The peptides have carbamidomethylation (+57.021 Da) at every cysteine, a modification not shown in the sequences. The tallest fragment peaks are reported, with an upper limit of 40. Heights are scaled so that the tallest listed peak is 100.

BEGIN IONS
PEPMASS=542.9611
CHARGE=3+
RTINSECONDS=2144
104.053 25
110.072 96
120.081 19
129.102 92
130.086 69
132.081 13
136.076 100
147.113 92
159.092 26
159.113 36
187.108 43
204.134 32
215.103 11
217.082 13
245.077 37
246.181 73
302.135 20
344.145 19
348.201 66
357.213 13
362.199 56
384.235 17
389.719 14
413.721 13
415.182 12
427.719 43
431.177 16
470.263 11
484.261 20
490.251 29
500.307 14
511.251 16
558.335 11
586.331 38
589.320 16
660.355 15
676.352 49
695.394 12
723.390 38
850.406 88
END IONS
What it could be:
1. STRLQHMILADDVK (fairly confident, 90%)
Chemical formula: C69H119N21O22S
Mass error: +3.4 ppm
Explained intensity: 49%
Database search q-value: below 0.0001
Protein: N-acylneuraminate-9-phosphatase (Nanp, Q9CPT3)
Order taken from the database: S1-Q5, L9-D12
Fragment ions:
| m/z | ion |
|---|---|
| 147.11 | y1 |
| 246.18 | y2 |
| 660.36 | y6 |
| 586.33 | b5 |
| 723.39 | b6 |
| 362.20 | b6++ |
| 427.72 | b7++ |
| 484.26 | b8++ |
| 129.10 | y1-H2O |
| 130.09 | y1-NH3 |
| 558.34 | a5 |
| 695.39 | a6 |
| 415.18 | internal LADD |
| 104.05 | imm M |
| 110.07 | imm H |
Probable second peptide in the scan: GGIRYSTDVSVDEVK [z=3] - b4 384.24, y4 490.25, y5 589.32, y6 676.35, b8 850.41

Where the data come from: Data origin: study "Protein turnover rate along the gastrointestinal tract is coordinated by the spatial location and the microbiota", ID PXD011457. Sample source (organism): Mus musculus. Recorded for this sample: fraction: SAX fraction pH 3. The enzyme used for digestion was trypsin. Precursor fragmentation: HCD.